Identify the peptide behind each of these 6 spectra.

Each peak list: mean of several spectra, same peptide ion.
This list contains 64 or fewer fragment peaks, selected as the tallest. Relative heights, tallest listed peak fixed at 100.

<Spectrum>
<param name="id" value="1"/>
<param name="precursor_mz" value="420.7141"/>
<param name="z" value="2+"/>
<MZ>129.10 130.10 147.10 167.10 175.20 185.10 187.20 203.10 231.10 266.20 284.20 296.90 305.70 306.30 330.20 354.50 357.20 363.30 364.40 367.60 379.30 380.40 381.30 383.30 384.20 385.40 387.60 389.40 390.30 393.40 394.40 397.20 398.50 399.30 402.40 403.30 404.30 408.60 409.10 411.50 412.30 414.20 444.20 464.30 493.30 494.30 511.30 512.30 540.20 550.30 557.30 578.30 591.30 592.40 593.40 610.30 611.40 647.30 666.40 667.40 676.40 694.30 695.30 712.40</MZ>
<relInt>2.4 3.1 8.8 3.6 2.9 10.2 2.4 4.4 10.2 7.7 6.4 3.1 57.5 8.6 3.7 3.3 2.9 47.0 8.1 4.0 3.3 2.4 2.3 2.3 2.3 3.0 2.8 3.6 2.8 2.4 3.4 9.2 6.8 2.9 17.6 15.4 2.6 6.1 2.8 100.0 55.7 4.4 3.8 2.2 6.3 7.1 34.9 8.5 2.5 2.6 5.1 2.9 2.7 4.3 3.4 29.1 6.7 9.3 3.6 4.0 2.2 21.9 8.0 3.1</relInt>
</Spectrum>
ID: DDVNIHK, 99%
Fragment ions:
129.10: y1-H2O
130.10: y1-NH3
147.10: y1
203.10: a2
231.10: b2
284.20: y2
305.70: y5++
330.20: b3
363.30: y6++
397.20: y3
411.50: p-H2O++
444.20: b4
494.30: y4-NH3
511.30: y4
512.30: y4 iso1
540.20: b5-NH3
557.30: b5
610.30: y5
611.40: y5 iso1
694.30: b6
695.30: b6 iso1

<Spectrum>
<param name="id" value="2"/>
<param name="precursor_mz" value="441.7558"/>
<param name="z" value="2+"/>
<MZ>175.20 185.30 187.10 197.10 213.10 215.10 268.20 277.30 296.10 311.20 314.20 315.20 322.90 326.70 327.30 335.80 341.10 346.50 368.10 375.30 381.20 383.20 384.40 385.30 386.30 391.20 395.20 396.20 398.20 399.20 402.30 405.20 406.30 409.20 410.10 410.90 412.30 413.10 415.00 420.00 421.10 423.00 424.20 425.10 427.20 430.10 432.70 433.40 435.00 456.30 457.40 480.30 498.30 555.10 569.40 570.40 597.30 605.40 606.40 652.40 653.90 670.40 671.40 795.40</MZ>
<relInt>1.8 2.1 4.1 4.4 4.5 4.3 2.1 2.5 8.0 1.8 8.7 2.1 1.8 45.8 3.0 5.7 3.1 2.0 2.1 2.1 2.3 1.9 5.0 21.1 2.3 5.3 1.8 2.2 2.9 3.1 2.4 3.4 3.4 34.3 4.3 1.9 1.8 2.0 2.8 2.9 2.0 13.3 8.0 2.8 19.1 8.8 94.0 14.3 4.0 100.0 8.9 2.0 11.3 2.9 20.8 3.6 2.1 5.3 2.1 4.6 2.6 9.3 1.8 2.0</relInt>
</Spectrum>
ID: DPTIAPIR, 99%
Fragment ions:
175.20: y1
213.10: b2
296.10: b3-H2O
314.20: b3
326.70: y6-H2O++
385.30: y3
386.30: y3 iso1
399.20: a4
409.20: b4-H2O
410.10: b4-H2O iso1
427.20: b4
432.70: p-H2O++
456.30: y4
457.40: y4 iso1
480.30: b5-H2O
498.30: b5
569.40: y5
570.40: y5 iso1
652.40: y6-H2O
670.40: y6
671.40: y6 iso1

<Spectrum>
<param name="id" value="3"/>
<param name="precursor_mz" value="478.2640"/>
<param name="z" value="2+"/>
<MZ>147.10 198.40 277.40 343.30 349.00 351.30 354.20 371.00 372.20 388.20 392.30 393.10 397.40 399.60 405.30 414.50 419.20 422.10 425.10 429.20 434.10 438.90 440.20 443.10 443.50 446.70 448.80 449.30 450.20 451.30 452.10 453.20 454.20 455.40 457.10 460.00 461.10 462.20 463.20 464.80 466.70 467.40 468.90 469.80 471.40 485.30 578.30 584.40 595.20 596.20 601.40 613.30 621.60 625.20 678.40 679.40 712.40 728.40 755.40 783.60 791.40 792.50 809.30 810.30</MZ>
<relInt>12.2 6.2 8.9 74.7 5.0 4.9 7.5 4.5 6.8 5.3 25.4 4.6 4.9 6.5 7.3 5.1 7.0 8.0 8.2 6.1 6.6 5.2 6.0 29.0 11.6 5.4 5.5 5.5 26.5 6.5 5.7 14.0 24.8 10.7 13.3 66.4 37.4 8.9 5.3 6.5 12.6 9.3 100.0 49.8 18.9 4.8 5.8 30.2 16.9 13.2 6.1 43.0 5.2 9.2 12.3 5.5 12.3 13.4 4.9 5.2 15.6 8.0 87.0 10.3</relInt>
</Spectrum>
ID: GDAQLQPVK, 99%
Fragment ions:
147.10: y1
343.30: y3
354.20: b4-H2O
372.20: b4
392.30: y7++
468.90: p-H2O++
471.40: y4
485.30: b5
584.40: y5
595.20: b6-H2O
613.30: b6
712.40: y6
783.60: y7
791.40: b8-H2O
792.50: b8-H2O iso1
809.30: b8
810.30: b8 iso1

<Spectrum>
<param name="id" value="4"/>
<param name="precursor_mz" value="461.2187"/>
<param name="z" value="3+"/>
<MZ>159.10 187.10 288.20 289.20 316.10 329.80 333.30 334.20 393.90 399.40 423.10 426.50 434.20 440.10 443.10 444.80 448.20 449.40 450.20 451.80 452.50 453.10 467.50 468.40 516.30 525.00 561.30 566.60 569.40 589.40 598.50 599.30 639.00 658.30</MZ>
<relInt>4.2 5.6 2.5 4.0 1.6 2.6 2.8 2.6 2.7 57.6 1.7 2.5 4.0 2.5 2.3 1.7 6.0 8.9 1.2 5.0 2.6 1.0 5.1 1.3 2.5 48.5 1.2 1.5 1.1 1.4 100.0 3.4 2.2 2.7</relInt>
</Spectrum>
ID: DAFDM[Oxidation]KPLDASR, 99%
Fragment ions:
159.10: a2
187.10: b2
329.80: y6++
333.30: y3
399.40: y10+++
448.20: y4
449.40: b4
450.20: b4 iso1
467.50: y8++
525.00: y9++
598.50: y10++
658.30: y6

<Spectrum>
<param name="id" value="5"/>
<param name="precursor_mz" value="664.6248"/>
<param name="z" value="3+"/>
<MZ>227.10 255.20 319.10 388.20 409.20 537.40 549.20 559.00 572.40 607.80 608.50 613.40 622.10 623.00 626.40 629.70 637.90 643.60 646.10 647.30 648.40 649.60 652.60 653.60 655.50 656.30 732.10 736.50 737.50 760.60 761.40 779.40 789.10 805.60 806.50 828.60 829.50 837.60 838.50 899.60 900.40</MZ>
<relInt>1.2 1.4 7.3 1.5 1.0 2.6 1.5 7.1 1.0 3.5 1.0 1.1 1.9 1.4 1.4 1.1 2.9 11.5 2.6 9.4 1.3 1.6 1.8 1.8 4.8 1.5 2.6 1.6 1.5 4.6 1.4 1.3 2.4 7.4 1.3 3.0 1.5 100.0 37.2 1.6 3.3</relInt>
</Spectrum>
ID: GGGM[Oxidation]PGGFANM[Oxidation]FGGGGAGPHAR, 90%
Fragment ions:
319.10: b4
537.40: y5
647.30: y7-H2O
648.40: y7-H2O iso1
655.50: b15-H2O++
732.10: y15++
760.60: y16++
789.10: y17++
805.60: b19++
837.60: y18++
900.40: b21-H2O++

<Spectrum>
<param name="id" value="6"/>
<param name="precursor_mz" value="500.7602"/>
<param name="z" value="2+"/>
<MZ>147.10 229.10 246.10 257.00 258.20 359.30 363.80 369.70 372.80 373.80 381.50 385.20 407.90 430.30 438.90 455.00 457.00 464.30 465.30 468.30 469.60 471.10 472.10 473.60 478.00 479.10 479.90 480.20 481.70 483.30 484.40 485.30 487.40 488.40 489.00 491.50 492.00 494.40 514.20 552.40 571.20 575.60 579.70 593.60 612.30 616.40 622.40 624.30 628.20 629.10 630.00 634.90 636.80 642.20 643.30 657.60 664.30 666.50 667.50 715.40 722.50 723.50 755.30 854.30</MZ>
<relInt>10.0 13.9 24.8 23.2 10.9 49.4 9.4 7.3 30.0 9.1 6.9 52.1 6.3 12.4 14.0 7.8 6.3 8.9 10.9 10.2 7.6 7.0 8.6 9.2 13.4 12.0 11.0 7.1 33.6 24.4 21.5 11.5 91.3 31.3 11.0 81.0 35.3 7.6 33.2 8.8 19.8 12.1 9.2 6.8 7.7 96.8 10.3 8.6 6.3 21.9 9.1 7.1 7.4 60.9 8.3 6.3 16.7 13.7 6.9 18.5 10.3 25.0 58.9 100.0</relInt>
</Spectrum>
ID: C[Pyro-carbamidomethyl]IQEGAIVK, 99%
Fragment ions:
147.10: y1
229.10: a2 or y2-NH3
246.10: y2
257.00: b2
359.30: y3
372.80: y7++
385.20: b3
430.30: y4
487.40: y5
488.40: y5 iso1
491.50: p-H2O++
514.20: b4
571.20: b5
616.40: y6
624.30: b6-H2O
642.20: b6
643.30: b6 iso1
755.30: b7
854.30: b8

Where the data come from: The sample comes from Schizosaccharomyces pombe. Tandem mass spectra were obtained by CID. MS2 resolution: low (0.5 m/z tolerance).